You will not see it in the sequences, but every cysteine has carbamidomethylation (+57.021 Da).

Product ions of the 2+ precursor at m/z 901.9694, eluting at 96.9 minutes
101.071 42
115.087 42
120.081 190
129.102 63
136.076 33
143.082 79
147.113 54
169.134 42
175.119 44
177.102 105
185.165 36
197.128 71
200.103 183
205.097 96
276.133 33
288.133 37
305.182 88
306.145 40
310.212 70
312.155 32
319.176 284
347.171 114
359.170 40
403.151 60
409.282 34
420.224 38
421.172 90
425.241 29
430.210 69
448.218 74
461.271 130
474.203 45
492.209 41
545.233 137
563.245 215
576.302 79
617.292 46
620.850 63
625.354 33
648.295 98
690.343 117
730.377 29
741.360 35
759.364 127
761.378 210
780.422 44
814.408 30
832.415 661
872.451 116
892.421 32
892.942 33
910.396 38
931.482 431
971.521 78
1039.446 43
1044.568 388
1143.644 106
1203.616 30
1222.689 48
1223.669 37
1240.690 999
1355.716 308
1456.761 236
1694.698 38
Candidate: AAGFTDPVLVAANDGVGTK [near certain, 99%]
Molecular formula: C79H127N21O27; Theoretical neutral mass: 1801.9210 Da; Precursor error: +1.8 ppm; Explained intensity: 89%; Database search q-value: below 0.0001; Neutral mass: 1801.924 Da; Stretches of unproven order: G15-V16, G17-T18
Fragment matches: y13 1240.69; y9 832.42; y10 931.48; y11 1044.57; y14 1355.72; a4 319.18; y15 1456.76; b6 563.25; y8 761.38; F immonium 120.08; b3 200.10; b6-H2O 545.23; y5 461.27; b8 759.36; y7 690.34; b9 872.45; b4 347.17; y12 1143.64; GF-CO internal 177.10; GF internal 205.10; GFTD internal 421.17; y3 305.18; y6 576.30; b2 143.08; b10 971.52; b5 448.22; PV internal 197.13; PVL internal 310.21; b5-H2O 430.21; y1-H2O 129.10; y13++ 620.85; y1 147.11; y13-H2O 1222.69; PV-CO internal 169.13; a2 115.09; GFT internal 306.15; a5 420.22; y13-NH3 1223.67; GFT-H2O internal 288.13; b8-H2O 741.36; PVLV internal 409.28; AGF internal 276.13; DPV internal 312.16; y9-H2O 814.41; DPVL internal 425.24

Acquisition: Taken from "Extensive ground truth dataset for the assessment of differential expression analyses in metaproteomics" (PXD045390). The protease here was trypsin. Instrument used: Orbitrap Exploris 480. Fragmentation used: HCD.